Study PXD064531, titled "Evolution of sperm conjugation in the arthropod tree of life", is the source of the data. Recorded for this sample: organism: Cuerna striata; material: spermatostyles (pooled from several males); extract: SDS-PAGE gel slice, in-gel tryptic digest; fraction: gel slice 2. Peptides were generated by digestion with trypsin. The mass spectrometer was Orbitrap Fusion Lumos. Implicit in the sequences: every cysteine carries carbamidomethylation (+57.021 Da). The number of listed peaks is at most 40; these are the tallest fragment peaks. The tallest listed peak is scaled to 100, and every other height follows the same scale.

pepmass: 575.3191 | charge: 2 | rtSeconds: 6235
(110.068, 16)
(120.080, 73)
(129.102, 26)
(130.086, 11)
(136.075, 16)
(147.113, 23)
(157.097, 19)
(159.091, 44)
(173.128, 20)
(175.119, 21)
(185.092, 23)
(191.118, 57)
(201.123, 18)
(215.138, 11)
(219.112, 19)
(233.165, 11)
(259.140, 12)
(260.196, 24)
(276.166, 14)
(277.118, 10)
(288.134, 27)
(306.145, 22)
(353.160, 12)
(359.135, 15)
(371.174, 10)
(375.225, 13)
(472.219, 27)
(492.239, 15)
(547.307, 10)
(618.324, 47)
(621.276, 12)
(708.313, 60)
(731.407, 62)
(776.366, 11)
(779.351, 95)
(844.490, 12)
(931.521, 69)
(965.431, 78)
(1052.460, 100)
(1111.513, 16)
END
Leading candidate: AFSILGWDIK (0.99)
Formula: C56H84N12O14
Monoisotopic mass: 1148.6230 Da
Matched intensity: 52%
Bonds covered: 7 of 9
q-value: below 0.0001
Order not shown by the fragments: A1-F2, G6-W7
Identified fragments:
120.080	imm. F
129.102	y1-18
130.086	y1-17
147.113	y1
159.091	imm. W
173.128	SI-28 internal
191.118	a2
201.123	SI internal
219.112	b2
260.196	y2
288.134	b3-18
306.145	b3
359.135	GWD internal
375.225	y3
472.219	LGWD internal
618.324	y5
731.407	y6
844.490	y7
931.521	y8